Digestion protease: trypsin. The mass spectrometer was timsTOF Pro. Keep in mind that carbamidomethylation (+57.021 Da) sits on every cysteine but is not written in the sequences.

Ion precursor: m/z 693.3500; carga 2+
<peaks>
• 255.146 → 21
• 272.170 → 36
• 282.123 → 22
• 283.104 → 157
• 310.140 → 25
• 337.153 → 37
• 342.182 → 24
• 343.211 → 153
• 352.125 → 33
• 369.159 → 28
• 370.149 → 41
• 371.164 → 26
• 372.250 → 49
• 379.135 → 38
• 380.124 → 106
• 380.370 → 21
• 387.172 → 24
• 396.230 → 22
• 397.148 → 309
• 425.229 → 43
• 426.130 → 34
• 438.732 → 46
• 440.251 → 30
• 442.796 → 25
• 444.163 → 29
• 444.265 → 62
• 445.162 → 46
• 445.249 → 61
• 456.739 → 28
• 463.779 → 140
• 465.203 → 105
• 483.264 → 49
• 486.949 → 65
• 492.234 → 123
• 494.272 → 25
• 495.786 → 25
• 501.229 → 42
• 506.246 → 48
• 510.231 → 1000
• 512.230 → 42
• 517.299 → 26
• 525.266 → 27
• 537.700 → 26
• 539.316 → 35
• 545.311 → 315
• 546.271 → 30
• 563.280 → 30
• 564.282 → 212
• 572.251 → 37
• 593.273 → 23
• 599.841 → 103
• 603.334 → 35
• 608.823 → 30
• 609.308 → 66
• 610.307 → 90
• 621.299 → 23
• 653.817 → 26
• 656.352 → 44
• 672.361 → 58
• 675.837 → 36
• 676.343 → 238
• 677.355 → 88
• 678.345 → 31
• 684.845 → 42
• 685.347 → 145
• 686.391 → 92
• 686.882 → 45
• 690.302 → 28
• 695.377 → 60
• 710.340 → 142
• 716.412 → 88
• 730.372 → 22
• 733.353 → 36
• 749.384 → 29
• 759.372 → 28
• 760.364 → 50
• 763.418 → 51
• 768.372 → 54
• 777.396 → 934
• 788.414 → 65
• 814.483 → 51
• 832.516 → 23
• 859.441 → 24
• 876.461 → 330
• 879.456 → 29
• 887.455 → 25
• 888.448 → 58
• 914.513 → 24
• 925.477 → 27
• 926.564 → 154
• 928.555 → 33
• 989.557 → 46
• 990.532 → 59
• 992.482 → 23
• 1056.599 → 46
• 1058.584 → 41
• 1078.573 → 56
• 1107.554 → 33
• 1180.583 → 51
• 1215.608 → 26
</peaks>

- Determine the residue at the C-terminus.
  R = arginine.

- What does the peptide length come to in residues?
  14 residues.

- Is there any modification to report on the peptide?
  Yes. Mods: cyclisation to pyroglutamate on the N-terminus.

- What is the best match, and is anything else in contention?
    (-17.03)-QGGGNLVTMTTAPR (high)

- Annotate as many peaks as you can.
  255.15 y2-NH3; 272.17 y2; 283.10 b4; 343.21 y3; 379.14 b5-H2O; 380.12 b5-NH3; 397.15 b5; 438.73 y8(2+); 444.27 y4; 445.25 internal LVTM; 510.23 b6; 545.31 y5; 609.31 b7; 676.34 y6; 684.85 precursor-NH3(2+); 710.34 b8; 759.37 y7-H2O; 760.36 y7-NH3; 777.40 y7; 859.44 y8-NH3; 876.46 y8; 989.56 y9

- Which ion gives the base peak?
  The ion b6 accounts for m/z 510.231: the first 6 residues (QGGGNL), charge 1+.

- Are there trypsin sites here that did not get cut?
  None were missed.

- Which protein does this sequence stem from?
  Uncharacterized protein (AOC3, A0AC11CCC4), residues 203 to 216; the same sequence is also encoded elsewhere (other genes: 1).

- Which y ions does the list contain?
  y2, y3, y4, y5, y6, y7, y8 and y9.